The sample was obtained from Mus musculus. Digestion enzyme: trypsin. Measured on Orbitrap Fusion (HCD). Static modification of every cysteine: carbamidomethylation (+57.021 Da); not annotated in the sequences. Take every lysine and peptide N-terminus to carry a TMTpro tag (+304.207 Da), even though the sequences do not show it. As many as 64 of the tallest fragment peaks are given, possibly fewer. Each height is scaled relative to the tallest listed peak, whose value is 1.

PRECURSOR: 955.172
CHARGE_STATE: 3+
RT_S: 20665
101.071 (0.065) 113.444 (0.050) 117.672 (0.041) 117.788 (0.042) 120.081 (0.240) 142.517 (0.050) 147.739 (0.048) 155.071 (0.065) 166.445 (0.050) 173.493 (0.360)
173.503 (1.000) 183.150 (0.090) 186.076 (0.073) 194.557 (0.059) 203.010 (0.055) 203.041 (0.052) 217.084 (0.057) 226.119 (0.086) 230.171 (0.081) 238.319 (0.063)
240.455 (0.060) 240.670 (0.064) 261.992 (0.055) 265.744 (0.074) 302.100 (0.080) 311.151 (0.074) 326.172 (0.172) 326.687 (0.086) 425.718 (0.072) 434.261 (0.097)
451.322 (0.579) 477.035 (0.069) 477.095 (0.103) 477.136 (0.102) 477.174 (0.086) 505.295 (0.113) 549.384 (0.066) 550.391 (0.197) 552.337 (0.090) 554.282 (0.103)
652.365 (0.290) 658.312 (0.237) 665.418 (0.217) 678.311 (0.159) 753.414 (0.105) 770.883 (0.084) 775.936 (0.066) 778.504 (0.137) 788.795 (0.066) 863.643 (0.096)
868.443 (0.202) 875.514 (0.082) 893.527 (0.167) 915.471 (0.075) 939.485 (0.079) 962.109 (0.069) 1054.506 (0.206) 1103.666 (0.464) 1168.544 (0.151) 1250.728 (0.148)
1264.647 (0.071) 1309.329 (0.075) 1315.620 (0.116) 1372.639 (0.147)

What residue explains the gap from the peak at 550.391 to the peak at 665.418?
Taking the difference yields 115.027, in agreement with aspartate (D), residue mass 115.027.

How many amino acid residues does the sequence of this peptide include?
It has 20 residues.

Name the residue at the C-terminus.
Lysine, symbol K.

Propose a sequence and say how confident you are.
EAFTDADNFGIQFPLDLDVK
Confidence in the match: high, 99%

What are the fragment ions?
mz,ion
451.322,y1
550.391,y2
665.418,y3
778.504,y4
893.527,y5
1103.666,y7
552.337,y7++
1250.728,y8
434.261,b1
505.295,b2
652.365,b3
753.414,b4
868.443,b5
939.485,b6
1054.506,b7
1168.544,b8
1315.620,b9
1372.639,b10
875.514,y5-H2O
217.084,int(TD)
302.100,int(DAD)
326.172,int(PLD)
554.282,int(PLDLD)
101.071,imm. Q
120.081,imm. F

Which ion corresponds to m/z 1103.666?
m/z 1103.666 is y7: the last 7 residues (PLDLDVK), charge 1+.

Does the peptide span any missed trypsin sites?
No, none.